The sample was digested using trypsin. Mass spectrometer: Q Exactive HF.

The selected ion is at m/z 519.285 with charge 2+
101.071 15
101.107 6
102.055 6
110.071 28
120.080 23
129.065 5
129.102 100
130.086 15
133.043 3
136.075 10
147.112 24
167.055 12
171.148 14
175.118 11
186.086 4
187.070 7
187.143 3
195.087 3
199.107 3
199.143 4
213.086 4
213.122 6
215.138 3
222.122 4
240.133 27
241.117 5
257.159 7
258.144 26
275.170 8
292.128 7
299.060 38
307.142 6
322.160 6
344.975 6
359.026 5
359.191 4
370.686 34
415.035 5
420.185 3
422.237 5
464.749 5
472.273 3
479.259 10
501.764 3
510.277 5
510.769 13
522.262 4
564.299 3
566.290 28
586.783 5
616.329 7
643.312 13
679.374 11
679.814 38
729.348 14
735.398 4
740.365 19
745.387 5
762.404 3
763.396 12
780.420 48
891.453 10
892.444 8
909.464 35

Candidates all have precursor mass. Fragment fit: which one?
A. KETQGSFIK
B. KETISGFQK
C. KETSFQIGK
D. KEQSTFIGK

B
Per candidate, the matched b and y ions number 7 for A, 15 for B, 7 for C and 5 for D.

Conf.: 99%
Fragment ions: 129.102 y1-H2O, 780.420 y7, 909.464 y8, 566.290 y5, 240.133 y4++, 258.144 b2, 147.112 y1, 120.080 imm. F, 130.086 y1-NH3, 101.071 imm. Q, 510.769 precursor-NH3++, 763.396 b7, 679.374 y6, 479.259 y4, 891.453 b8, 275.170 y2, 892.444 y8-NH3, 257.159 y2-H2O, 616.329 b6, 292.128 internal-SGF, 101.107 a1, 102.055 imm. E, 510.277 precursor-H2O++, 241.117 b2-NH3, 422.237 y3, 745.387 b7-H2O, 735.398 a7, 359.191 b3, 420.185 internal-SGFQ, 472.273 b4, 187.143 internal-TI-CO, 215.138 internal-TI, 762.404 y7-H2O